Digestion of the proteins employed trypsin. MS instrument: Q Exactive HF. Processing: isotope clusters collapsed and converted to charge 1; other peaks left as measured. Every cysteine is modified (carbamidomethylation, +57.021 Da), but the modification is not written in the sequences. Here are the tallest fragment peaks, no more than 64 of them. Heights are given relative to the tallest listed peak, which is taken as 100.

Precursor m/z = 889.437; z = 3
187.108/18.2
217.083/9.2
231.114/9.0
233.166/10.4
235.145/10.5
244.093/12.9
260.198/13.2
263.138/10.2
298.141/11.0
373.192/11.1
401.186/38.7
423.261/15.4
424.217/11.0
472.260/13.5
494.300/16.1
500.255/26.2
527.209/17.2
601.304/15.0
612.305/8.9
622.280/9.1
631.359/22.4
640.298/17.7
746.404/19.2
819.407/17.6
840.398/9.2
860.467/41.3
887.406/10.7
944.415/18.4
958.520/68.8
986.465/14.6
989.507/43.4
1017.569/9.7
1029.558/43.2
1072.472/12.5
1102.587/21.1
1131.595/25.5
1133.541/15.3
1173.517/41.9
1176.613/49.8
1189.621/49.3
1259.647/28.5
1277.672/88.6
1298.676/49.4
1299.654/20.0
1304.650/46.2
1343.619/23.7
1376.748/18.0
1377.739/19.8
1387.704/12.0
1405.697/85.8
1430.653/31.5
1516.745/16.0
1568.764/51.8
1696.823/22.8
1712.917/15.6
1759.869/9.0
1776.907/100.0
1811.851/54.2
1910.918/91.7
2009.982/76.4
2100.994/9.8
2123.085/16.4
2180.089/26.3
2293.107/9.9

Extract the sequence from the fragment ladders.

A precursor at m/z 889.437 with charge 3+ means a neutral mass of 2665.289 Da.

y series, C-terminal residue first, counted from water plus a proton (19.018):
y2 260.198: +241.180 = a gap that may be K + L/I (this step gives no order)
y3 423.261: +163.063 = Y
y4 494.300: +71.039 = A
y5 631.359: +137.059 = H
y7 860.467: +229.108 = a gap that may be Q + T (this step gives no order)
y8 989.507: +129.040 = E
y9 1102.587: +113.080 = L/I
y10 1189.621: +87.034 = S
y11 1304.650: +115.029 = D
y12 1405.697: +101.047 = T
y13 1568.764: +163.067 = Y
y14 1696.823: +128.059 = Q
y15 1811.851: +115.028 = D
y16 1910.918: +99.067 = V
y17 2009.982: +99.064 = V
y18 2123.085: +113.103 = L/I
y19 2180.089: +57.004 = G
Going from the last y ion to the whole peptide (MH+): 486.21 = an unread stretch

So far the sequence reads (486.21 Da)GLVVDQYTDSLE(229.108 Da)HAY(241.180 Da), with masses in place of the unread parts. Any L could be I.

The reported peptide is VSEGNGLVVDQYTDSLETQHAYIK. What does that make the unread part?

VSEGN weighs 486.207, for the gap of 486.21.
TQ weighs 229.106, for the gap of 229.108.
IK weighs 241.179, for the gap of 241.180.
The peptide's calculated mass is 2665.287 Da.

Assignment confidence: firm, 99%
Assignments:
y2+: 260.198
y3+: 423.261
y4+: 494.300
y5+: 631.359
y7+: 860.467
y8+: 989.507
y9+: 1102.587
y10+: 1189.621
y11+: 1304.650
y12+: 1405.697
y13+: 1568.764
y14+: 1696.823
y15+: 1811.851
y16+: 1910.918
y17+: 2009.982
y18+: 2123.085
y19+: 2180.089
b2+: 187.108
y12-H2O+: 1387.704
y14-NH3++: 840.398
b3-H2O+: 298.141
b6-NH3+: 527.209
b7-NH3+: 640.298
int. SE: 217.083
int. DQ: 244.093